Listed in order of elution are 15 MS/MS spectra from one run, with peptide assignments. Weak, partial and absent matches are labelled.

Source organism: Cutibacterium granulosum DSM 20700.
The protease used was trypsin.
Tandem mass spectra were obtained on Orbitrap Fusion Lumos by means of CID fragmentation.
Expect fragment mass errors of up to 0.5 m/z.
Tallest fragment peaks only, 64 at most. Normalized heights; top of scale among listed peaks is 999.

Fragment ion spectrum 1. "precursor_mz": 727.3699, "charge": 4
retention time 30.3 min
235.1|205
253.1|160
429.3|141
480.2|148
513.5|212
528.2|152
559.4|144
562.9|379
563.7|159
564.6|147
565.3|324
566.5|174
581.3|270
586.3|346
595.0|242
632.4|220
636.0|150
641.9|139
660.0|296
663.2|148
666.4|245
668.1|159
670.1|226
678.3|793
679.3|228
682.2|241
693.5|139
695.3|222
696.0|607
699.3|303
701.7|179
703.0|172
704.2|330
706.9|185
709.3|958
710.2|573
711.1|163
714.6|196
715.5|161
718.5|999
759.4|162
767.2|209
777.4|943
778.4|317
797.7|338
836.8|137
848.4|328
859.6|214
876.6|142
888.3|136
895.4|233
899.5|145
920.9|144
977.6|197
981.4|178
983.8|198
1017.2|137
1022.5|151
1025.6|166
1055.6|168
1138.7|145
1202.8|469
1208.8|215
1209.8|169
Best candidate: SGVHVDATVN[Deamidated]HAGKPVQSGSTVVLTDSDK (low, 60%); else SGVHVDATVNHAGKPVQ[Deamidated]SGSTVVLTDSDK (very low, 20%); else SGVHVDATVNHAGKPVQSGSTVVLTDSDK as its M+1 isotope (very low, 5%)
Interpreted peaks under the best match:
- b(5)+, 480.2
- y(5)+, 565.3
- b(7)+, 666.4
- y(6)+, 678.3
- y(6)+ isotope, 679.3
- y(14)++, 718.5
- y(7)-H2O+, 759.4
- y(15)++ or b(8)+, 767.2
- y(7)+, 777.4
- y(7)+ isotope, 778.4
- b(9)-H2O+, 848.4
- y(17)++, 859.6
- y(8)+, 876.6
- y(18)++, 895.4
- y(9)+, 977.6
- b(10)+, 981.4
- y(12)+, 1208.8
- y(12)+ isotope, 1209.8

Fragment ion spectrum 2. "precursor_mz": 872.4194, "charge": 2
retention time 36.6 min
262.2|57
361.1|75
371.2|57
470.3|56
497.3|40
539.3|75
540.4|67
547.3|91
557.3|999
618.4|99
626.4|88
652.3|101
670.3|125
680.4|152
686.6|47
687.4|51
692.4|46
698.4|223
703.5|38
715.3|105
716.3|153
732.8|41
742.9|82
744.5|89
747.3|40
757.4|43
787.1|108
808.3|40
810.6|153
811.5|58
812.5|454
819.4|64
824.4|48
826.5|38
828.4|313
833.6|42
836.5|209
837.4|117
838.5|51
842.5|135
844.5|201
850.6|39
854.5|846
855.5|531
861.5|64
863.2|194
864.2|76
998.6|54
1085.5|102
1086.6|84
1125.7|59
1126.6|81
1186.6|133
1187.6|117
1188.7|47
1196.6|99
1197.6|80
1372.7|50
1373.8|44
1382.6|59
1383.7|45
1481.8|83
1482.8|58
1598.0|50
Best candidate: AVAEWTSHNEAWVDK as its M+1 isotope (high, 90%)
Elemental formula: C78H111N21O25
Monoisotopic mass: 1741.8060 Da
Share of listed intensity explained: 52%
Bonds covered: 12 of 14
Interpreted peaks:
- y(2)+, 262.2
- y(3)+, 361.1
- b(4)+, 371.2
- b(5)-H2O+, 539.3
- y(4)+, 547.3
- b(5)+, 557.3
- y(5)+, 618.4
- y(6)+, 747.3
- y(13)++, 787.1
- y(14)++, 836.5
- y(7)-NH3+, 844.5
- a(8)+, 854.5
- y(7)+, 861.5
- parent-H2O++, 863.2
- y(8)+, 998.6
- y(9)+, 1085.5
- y(9)+ isotope, 1086.6
- b(10)+, 1125.7
- y(10)+, 1186.6
- y(10)+ isotope, 1187.6
- b(11)+, 1196.6
- b(11)+ isotope, 1197.6
- y(11)+, 1372.7
- y(11)+ isotope, 1373.8
- b(12)+, 1382.6
- b(12)+ isotope, 1383.7
- b(13)+, 1481.8
- b(13)+ isotope, 1482.8

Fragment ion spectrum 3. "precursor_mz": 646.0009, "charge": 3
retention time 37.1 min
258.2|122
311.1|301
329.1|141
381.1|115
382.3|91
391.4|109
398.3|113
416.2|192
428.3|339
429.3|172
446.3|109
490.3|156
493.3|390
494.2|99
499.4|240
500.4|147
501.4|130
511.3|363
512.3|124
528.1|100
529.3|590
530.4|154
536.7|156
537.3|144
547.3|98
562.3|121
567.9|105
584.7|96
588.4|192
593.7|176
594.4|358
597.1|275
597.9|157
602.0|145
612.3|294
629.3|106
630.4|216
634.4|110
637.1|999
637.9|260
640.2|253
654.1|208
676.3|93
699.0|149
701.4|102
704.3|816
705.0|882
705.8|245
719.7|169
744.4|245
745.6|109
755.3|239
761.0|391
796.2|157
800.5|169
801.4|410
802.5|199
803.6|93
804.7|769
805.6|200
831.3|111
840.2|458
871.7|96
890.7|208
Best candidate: GVTASLTNPGGIGTN[Deamidated]HSVPR (low, 60%); else GVTASLTN[Deamidated]PGGIGTNHSVPR (very low, 15%)
The site of the modification is ambiguous.
Interpreted peaks under the best match:
- b(3)+, 258.2
- b(4)-H2O+, 311.1
- b(4)+, 329.1
- b(5)-H2O+ or y(12)+++, 398.3
- b(5)+, 416.2
- b(6)+, 529.3
- b(6)+ isotope, 530.4
- y(18)+++, 594.4
- y(12)++, 597.1
- b(7)-H2O+, 612.3
- b(7)+, 630.4
- parent-H2O+++, 640.2
- y(13)++, 654.1
- y(14)++, 704.3
- b(8)+, 744.4
- b(8)+ isotope, 745.6
- y(15)++, 761.0
- y(16)++, 804.7
- y(17)++, 840.2
- y(18)++, 890.7

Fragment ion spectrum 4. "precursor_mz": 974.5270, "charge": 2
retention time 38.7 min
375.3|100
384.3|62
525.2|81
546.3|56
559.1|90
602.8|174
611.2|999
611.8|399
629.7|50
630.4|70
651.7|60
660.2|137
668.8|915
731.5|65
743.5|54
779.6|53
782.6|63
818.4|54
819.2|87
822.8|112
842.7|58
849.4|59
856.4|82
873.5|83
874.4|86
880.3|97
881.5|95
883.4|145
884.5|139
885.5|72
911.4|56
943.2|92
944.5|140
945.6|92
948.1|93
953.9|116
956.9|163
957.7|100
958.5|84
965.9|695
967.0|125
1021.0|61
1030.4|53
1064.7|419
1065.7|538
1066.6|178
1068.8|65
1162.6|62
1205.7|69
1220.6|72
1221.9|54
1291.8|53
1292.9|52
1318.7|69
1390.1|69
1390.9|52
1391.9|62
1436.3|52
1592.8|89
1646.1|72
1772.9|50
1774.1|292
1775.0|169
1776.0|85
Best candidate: ALQAIDDRPSHLAALAER as its M+1 isotope (high, 95%)
Elemental formula: C83H139N27O27
Monoisotopic mass: 1946.0334 Da
Share of listed intensity explained: 46%
Bonds covered: 11 of 17
Interpreted peaks:
- y(3)+, 375.3
- b(4)+, 384.3
- y(5)+, 559.1
- b(11)++, 602.8
- y(11)++, 611.2
- y(6)+, 630.4
- y(12)++, 668.8
- y(7)+, 743.5
- y(14)++, 782.6
- b(16)++, 822.8
- y(8)+, 880.3
- b(8)+, 883.4
- parent-NH3++, 965.9
- y(10)+, 1064.7
- y(11)+, 1220.6
- y(12)-NH3+, 1318.7
- b(17)+, 1772.9

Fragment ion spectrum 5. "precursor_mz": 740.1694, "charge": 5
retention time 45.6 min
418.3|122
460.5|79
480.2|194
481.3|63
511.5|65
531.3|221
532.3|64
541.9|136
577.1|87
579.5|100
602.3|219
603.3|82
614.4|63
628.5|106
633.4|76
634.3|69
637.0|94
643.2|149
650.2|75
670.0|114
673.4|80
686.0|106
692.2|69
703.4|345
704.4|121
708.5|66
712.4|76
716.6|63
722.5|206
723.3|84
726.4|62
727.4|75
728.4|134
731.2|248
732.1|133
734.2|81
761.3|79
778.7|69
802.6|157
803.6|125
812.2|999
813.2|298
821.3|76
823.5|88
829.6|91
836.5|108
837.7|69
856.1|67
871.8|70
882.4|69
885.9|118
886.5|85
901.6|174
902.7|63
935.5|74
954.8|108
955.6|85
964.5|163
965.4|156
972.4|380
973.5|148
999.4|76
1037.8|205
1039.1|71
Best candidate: APVHPNDHVN[Deamidated]RGQSSNDTFPTAMHIAVVTAINER (very low, 30%); else APVHPN[Deamidated]DHVNRGQSSNDTFPTAMHIAVVTAINER (very low, 25%); else APVHPNDHVNRGQSSNDTFPTAMHIAVVTAINER as its M+1 isotope (very low, 20%); else APVHPNDHVNRGQSSN[Deamidated]DTFPTAMHIAVVTAINER (very low, 5%)
The 1 Da shift has two readings: isotope or deamidation.
Interpreted peaks under the best match:
- y(3)+, 418.3
- y(4)+, 531.3
- y(4)+ isotope, 532.3
- b(10)++, 541.9
- y(5)+, 602.3
- y(5)+ isotope, 603.3
- y(6)+, 703.4
- y(6)+ isotope, 704.4
- b(13)++, 712.4
- b(7)+, 731.2
- b(7)+ isotope, 732.1
- y(7)+, 802.6
- y(15)++, 812.2
- y(8)+, 901.6
- y(8)+ isotope, 902.7
- b(18)++, 964.5
- y(9)+, 972.4
- y(9)+ isotope, 973.5

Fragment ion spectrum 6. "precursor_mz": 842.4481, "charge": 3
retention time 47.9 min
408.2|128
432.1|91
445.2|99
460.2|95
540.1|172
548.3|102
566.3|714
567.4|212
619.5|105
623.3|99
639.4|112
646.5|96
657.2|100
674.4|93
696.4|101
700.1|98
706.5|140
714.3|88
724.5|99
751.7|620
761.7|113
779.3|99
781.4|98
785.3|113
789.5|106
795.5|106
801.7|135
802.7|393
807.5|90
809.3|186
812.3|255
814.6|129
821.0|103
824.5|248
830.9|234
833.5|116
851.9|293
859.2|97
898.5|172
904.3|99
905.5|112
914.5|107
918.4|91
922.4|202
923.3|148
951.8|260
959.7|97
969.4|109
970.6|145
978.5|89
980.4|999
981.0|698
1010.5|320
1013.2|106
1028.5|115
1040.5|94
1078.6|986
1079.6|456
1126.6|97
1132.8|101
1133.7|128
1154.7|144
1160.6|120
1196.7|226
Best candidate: ASGGPPVGGELPIDAQPSLGHAQQLK as its M+1 isotope (very high, 98%)
Elemental formula: C110H178N32O36
Monoisotopic mass: 2523.3082 Da
Share of listed intensity explained: 43%
Bonds covered: 9 of 25
Interpreted peaks:
- b(7)-H2O+, 548.3
- b(7)+, 566.3
- b(7)+ isotope, 567.4
- b(8)+, 623.3
- y(6)+, 724.5
- y(22)+++, 751.7
- y(7)+, 781.4
- b(10)+, 809.3
- b(11)+, 922.4
- b(11)+ isotope, 923.3
- y(18)++, 951.8
- b(21)++, 969.4
- y(19)++, 980.4
- y(10)+, 1078.6
- y(10)+ isotope, 1079.6
- y(22)++, 1126.6

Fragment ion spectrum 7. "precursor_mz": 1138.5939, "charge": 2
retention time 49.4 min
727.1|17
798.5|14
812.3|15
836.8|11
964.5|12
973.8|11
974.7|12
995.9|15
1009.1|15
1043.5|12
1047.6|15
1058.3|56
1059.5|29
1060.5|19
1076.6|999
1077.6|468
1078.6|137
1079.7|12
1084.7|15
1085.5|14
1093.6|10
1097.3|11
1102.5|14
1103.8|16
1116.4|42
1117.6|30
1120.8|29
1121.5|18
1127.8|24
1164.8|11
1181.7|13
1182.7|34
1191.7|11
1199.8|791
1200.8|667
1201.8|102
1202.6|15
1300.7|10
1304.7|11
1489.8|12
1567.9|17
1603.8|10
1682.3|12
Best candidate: LRELTGVTTLDPSLANTASC[Carbamidomethyl]R as its M+1 isotope (high, 90%)
Elemental formula: C94H163N29O34S
Monoisotopic mass: 2274.1638 Da
Share of listed intensity explained: 78%
Bonds covered: 1 of 20
Interpreted peaks:
- y(10)+, 1076.6
- y(10)+ isotope, 1077.6
- b(11)-NH3+, 1182.7
- b(11)+, 1199.8
- b(11)+ isotope, 1200.8

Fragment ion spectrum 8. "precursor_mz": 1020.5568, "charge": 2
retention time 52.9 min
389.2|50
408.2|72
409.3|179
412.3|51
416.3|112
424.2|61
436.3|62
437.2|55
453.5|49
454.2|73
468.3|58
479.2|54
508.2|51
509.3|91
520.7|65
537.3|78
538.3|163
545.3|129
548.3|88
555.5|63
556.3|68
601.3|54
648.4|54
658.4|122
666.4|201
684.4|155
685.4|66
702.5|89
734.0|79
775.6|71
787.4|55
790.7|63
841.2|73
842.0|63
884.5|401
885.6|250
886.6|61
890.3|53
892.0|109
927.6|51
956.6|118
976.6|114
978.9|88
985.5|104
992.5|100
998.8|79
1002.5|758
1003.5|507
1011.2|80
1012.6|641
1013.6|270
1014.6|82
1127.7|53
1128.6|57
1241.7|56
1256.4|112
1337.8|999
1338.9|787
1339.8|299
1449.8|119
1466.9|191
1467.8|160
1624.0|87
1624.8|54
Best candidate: SLGTTLEPLDKPEIEQLR as its M+1 isotope (very high, 99%)
Elemental formula: C89H151N23O31
Monoisotopic mass: 2038.0946 Da
Share of listed intensity explained: 53%
Bonds covered: 11 of 17
Interpreted peaks:
- y(3)+, 416.3
- y(4)+, 545.3
- y(5)+, 658.4
- b(7)-H2O+, 684.4
- b(7)+, 702.5
- y(12)++, 734.0
- y(6)+, 787.4
- y(14)++, 841.2
- y(7)+, 884.5
- y(7)+ isotope, 885.6
- y(15)++, 892.0
- y(17)++, 976.6
- parent-H2O++, 1011.2
- y(8)+, 1012.6
- y(8)+ isotope, 1013.6
- y(11)+, 1337.8
- y(11)+ isotope, 1338.9
- y(12)-NH3+, 1449.8
- y(12)+, 1466.9
- y(12)+ isotope, 1467.8
- b(15)+, 1624.0
- b(15)+ isotope, 1624.8

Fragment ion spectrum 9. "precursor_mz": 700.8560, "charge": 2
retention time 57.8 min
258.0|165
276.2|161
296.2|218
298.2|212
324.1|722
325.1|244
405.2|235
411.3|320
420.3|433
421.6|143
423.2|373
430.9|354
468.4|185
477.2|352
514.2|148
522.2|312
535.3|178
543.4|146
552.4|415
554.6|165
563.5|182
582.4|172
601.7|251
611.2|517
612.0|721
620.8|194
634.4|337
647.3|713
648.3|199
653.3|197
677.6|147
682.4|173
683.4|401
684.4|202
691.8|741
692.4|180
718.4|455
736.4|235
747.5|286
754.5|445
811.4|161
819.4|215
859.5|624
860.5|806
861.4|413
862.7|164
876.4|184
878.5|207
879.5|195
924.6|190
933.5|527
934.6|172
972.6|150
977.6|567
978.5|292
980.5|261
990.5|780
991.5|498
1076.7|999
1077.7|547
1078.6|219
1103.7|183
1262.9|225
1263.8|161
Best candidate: HWVVMLVDGMGR as its M+1 isotope (very high, 99%)
Elemental formula: C62H98N18O15S2
Monoisotopic mass: 1398.6900 Da
Share of listed intensity explained: 29%
Bonds covered: 7 of 11
Interpreted peaks:
- a(2)+, 296.2
- b(2)+, 324.1
- b(3)-H2O+, 405.2
- y(4)+, 420.3
- b(3)+, 423.2
- b(4)+, 522.2
- y(5)+, 535.3
- y(6)+, 634.4
- b(5)+, 653.3
- y(7)+, 747.5
- y(8)+, 878.5
- y(9)+, 977.6
- y(9)+ isotope, 978.5
- b(8)+, 980.5
- y(10)+, 1076.7
- y(10)+ isotope, 1077.7

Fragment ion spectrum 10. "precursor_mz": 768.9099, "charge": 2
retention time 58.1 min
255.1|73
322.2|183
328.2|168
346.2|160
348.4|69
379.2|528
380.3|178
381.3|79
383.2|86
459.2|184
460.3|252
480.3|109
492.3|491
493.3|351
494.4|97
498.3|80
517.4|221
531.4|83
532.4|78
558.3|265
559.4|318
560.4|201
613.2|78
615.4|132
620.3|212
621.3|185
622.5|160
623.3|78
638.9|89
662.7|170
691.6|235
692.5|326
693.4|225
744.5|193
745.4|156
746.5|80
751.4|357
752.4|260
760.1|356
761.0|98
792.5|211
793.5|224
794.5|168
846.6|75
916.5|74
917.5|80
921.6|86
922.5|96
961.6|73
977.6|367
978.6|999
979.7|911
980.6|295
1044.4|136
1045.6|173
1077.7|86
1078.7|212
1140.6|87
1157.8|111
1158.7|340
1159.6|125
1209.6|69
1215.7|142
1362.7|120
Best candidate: LVDMVGQ[Deamidated]TAQLGFR as its M+1 isotope (high, 90%)
Elemental formula: C67H110N18O21S
Monoisotopic mass: 1534.7814 Da
Share of listed intensity explained: 37%
Bonds covered: 11 of 13
Interpreted peaks:
- y(2)+, 322.2
- b(3)+, 328.2
- y(3)+, 379.2
- y(3)+ isotope, 380.3
- b(4)+, 459.2
- y(4)+, 492.3
- b(5)+, 558.3
- b(6)+, 615.4
- y(5)+, 620.3
- y(12)++, 662.7
- y(6)+, 691.6
- b(7)+, 744.5
- y(7)+, 792.5
- b(9)+, 916.5
- y(8)+, 921.6
- y(9)-NH3+, 961.6
- y(9)+, 978.6
- b(10)+, 1044.4
- y(10)+, 1077.7
- b(11)-NH3+, 1140.6
- b(11)+, 1157.8

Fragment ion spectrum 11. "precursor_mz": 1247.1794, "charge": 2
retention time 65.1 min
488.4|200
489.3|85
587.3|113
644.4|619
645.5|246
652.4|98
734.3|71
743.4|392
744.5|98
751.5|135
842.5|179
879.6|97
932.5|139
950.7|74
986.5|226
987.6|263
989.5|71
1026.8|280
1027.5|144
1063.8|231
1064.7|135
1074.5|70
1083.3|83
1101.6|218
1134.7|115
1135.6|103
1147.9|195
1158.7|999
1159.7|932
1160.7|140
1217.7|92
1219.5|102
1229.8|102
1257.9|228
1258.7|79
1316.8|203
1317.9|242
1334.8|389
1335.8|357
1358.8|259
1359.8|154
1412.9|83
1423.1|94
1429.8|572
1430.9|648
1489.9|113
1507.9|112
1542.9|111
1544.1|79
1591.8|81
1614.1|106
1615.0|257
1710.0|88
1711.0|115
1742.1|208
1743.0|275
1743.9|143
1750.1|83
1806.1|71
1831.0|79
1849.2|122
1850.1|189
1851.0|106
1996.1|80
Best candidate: VVELGPGVQAIATVGDGSVVGVQQGR as its M+1 isotope (very high, 99%)
Elemental formula: C107H182N32O36
Monoisotopic mass: 2491.3395 Da
Share of listed intensity explained: 66%
Bonds covered: 18 of 25
Interpreted peaks:
- y(4)+, 488.4
- y(4)+ isotope, 489.3
- y(5)+, 587.3
- y(6)+, 644.4
- y(6)+ isotope, 645.5
- b(7)+, 652.4
- y(7)+, 743.4
- y(7)+ isotope, 744.5
- b(8)+, 751.5
- y(8)+, 842.5
- b(9)+, 879.6
- b(10)+, 950.7
- y(10)+, 986.5
- y(22)++, 1026.8
- b(11)+, 1063.8
- b(11)+ isotope, 1064.7
- y(23)++, 1083.3
- y(11)+, 1101.6
- b(12)+, 1134.7
- b(12)+ isotope, 1135.6
- y(24)++, 1147.9
- y(12)+, 1158.7
- b(13)-H2O+, 1217.7
- y(13)+, 1257.9
- y(13)+ isotope, 1258.7
- b(14)-H2O+, 1316.8
- b(14)+, 1334.8
- b(14)+ isotope, 1335.8
- y(14)+, 1358.8
- y(14)+ isotope, 1359.8
- y(15)+, 1429.8
- b(16)-NH3+, 1489.9
- y(16)+, 1542.9
- y(16)+ isotope, 1544.1
- y(17)+, 1614.1
- y(18)+, 1742.1
- y(18)+ isotope, 1743.0
- b(19)+, 1750.1
- b(20)-H2O+, 1831.0
- b(20)+, 1849.2

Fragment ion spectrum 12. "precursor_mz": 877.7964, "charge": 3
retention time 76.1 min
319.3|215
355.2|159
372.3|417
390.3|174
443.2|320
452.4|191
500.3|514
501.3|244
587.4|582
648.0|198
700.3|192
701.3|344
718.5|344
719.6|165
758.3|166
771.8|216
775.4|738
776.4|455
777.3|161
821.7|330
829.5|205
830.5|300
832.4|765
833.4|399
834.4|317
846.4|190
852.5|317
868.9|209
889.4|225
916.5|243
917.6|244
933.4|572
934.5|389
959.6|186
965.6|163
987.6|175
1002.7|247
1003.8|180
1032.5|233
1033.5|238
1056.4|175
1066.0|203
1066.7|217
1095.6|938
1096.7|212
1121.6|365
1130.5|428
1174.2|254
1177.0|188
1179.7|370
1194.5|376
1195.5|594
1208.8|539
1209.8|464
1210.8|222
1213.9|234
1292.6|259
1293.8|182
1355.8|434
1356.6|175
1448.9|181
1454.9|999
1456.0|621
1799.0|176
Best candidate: LGIPADGDLSGVLFVSSGLGGMSGAQPK as its M+1 isotope (very high, 99%)
Elemental formula: C115H188N30O38S
Monoisotopic mass: 2629.3422 Da
Share of listed intensity explained: 62%
Bonds covered: 19 of 27
Interpreted peaks:
- y(3)-NH3+, 355.2
- y(3)+, 372.3
- y(4)+, 443.2
- b(5)+, 452.4
- y(5)+, 500.3
- y(6)+, 587.4
- y(7)-H2O+, 700.3
- y(7)-NH3+, 701.3
- y(7)+, 718.5
- y(7)+ isotope, 719.6
- y(8)-NH3+, 758.3
- b(16)++, 771.8
- y(8)+, 775.4
- y(8)+ isotope, 776.4
- y(9)+, 832.4
- y(9)+ isotope, 833.4
- y(18)++, 846.4
- b(9)+, 852.5
- y(11)+, 1002.7
- y(11)+ isotope, 1003.8
- y(22)++, 1032.5
- b(23)++, 1066.0
- b(12)+, 1095.6
- b(12)+ isotope, 1096.7
- b(25)++, 1130.5
- y(25)++, 1174.2
- b(26)++, 1194.5
- b(13)+, 1208.8
- b(13)+ isotope, 1209.8
- b(14)+, 1355.8
- b(14)+ isotope, 1356.6
- b(15)+, 1454.9
- b(15)+ isotope, 1456.0
- b(19)+, 1799.0

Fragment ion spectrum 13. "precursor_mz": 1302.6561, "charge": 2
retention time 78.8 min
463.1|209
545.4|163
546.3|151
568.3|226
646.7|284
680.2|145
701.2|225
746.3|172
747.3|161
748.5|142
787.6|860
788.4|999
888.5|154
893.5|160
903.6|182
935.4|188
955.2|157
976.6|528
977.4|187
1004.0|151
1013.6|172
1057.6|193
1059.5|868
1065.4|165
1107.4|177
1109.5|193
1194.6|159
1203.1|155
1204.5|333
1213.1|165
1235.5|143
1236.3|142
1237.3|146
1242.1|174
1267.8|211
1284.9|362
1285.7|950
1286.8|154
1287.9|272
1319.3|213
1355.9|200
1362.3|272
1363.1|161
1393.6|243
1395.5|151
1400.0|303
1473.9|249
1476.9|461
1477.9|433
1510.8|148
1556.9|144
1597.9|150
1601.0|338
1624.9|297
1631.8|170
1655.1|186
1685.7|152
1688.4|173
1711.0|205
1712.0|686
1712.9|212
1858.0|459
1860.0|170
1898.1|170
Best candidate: IAEVADFFSFGTNDLTQTTLGISR as its M+1 isotope (moderate, 65%); else IAEVADFFSFGTN[Deamidated]DLTQTTLGISR (very low, 20%)
The 1 Da shift has two readings: isotope or deamidation.
Interpreted peaks under the best match:
- y(5)+, 545.4
- b(7)+, 746.3
- b(8)+, 893.5
- y(9)+, 976.6
- y(11)+, 1204.5
- b(12)+, 1285.7
- b(12)+ isotope, 1286.8
- y(14)+, 1476.9
- y(14)+ isotope, 1477.9
- y(16)+, 1711.0
- y(17)+, 1858.0

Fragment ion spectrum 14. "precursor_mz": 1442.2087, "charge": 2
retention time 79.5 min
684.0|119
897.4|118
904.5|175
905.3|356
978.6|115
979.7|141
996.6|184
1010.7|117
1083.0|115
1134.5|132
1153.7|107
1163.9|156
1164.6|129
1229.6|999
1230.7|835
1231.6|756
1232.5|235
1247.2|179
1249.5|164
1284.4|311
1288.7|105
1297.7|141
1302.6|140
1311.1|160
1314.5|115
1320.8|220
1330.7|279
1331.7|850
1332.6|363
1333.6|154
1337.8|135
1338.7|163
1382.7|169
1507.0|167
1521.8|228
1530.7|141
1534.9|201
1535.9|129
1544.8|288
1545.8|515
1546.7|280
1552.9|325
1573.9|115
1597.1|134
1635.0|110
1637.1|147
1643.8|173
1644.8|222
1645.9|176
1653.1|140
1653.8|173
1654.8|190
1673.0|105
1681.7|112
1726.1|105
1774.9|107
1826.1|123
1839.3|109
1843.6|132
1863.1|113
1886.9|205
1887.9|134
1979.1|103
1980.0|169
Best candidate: TILDIPEDVLEVDVTPDIGYC[Carbamidomethyl]MSMR as its M+2 isotope (high, 85%)
Elemental formula: C124H201N29O43S3
Monoisotopic mass: 2880.3595 Da
Share of listed intensity explained: 27%
Bonds covered: 8 of 24
Interpreted peaks:
- b(8)+, 897.4
- y(7)+, 904.5
- b(9)-H2O+, 978.6
- b(9)+, 996.6
- y(20)++, 1163.9
- y(10)+, 1229.6
- y(10)+ isotope, 1230.7
- y(11)+, 1330.7
- b(12)+, 1337.8
- y(13)+, 1544.8
- b(15)-H2O+, 1635.0
- y(14)+, 1643.8
- b(15)+, 1653.1

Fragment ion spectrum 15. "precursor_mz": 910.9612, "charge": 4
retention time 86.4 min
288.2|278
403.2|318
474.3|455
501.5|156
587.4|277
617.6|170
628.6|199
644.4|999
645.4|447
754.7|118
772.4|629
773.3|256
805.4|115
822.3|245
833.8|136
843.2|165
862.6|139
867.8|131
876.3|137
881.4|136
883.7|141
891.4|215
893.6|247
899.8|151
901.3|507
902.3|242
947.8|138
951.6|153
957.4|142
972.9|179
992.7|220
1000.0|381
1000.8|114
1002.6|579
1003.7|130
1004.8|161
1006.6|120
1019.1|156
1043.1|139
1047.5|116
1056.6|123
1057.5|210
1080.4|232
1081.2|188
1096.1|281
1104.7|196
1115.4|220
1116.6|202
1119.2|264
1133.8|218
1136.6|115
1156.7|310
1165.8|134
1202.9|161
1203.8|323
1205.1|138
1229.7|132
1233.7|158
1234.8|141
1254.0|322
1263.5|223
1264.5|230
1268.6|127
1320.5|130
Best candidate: N[Deamidated]GAISAIVPMVSHVDHTEHDAMVIITEQGIADLR (high, 85%)
Elemental formula: C156H254N44O52S2
Monoisotopic mass: 3639.8025 Da
Share of listed intensity explained: 41%
Bonds covered: 10 of 33
Interpreted peaks:
- y(2)+, 288.2
- y(3)+, 403.2
- y(4)+, 474.3
- y(5)+, 587.4
- y(6)+, 644.4
- y(6)+ isotope, 645.4
- y(7)+, 772.4
- y(7)+ isotope, 773.3
- b(23)+++, 805.4
- y(8)+, 901.3
- y(8)+ isotope, 902.3
- b(28)+++, 1000.0
- y(9)+, 1002.6
- y(9)+ isotope, 1003.7
- y(18)++, 1006.6
- b(20)-H2O++, 1047.5
- b(20)++ or b(30)+++, 1056.6